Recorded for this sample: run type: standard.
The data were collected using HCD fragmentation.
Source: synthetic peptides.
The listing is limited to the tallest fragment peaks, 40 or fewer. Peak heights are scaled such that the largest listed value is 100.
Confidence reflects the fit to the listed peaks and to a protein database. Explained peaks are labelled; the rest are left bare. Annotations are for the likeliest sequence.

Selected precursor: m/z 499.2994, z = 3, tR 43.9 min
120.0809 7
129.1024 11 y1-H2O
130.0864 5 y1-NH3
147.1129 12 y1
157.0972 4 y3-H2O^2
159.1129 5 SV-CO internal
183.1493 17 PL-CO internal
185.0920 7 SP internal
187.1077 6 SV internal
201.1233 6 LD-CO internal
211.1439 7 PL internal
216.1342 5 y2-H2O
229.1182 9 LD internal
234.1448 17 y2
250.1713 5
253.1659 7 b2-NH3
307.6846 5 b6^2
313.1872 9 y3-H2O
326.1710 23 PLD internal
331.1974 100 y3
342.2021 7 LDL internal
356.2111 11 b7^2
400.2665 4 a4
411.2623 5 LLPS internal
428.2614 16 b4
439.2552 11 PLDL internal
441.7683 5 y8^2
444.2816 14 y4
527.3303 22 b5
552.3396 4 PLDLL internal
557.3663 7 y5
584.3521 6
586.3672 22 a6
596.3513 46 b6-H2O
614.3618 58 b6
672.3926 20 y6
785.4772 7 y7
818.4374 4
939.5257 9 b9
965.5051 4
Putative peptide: LRASVSPLDLLPSK [very high]
Elemental formula: C67H118N18O20; Calculated monoisotopic mass: 1494.8770 Da; Matched intensity: 95%; Bond coverage: 10 of 13; Measured neutral mass: 1494.876 Da